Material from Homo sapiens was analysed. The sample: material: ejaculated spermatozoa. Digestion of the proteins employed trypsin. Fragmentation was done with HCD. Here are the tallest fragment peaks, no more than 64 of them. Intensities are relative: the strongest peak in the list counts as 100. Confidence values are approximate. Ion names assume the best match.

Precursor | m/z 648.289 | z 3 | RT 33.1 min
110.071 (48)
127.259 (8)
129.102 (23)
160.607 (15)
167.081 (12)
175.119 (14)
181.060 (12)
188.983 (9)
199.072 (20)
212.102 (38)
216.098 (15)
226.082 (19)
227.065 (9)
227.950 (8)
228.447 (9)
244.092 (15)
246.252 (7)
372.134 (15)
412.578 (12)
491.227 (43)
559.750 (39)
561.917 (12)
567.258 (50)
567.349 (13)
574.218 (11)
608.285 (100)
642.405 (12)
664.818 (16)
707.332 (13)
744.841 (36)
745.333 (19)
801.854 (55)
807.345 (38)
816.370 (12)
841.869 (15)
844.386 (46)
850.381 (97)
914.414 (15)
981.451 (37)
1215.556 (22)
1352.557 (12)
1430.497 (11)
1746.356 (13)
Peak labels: 110.071: H immonium, 175.119: y1, 212.102: int(NP), 216.098: a2, 226.082: b2-H2O, 227.065: b2-NH3, 244.092: b2, 372.134: int(PNC[Carbamidomethyl]), 491.227: y7^2+, 559.750: y8^2+, 567.258: y13^3+, 608.285: y9^2+, 664.818: y10^2+, 707.332: y5, 744.841: y11^2+, 801.854: y12^2+, 807.345: b7-H2O, 841.869: y13-NH3^2+, 844.386: y6, 850.381: y13^2+, 981.451: y7, 1215.556: y9
Peptide: ENPNC[Carbamidomethyl]LPHHHQC[Carbamidomethyl]FPR
Reliability: very strong, 99%
Competing matches: -
Modifications: carbamidomethylation on C5 and carbamidomethylation on C12
Elemental formula: C82H119N29O23S2
Theoretical neutral mass: 1941.8475 Da
Bond coverage: 10 of 14
From protein: Germ cell-specific gene 1 protein (GSG1, Q2KHT4)
Residues: 273-287
Taxon: Homo sapiens
Measured neutral mass: 1941.845 Da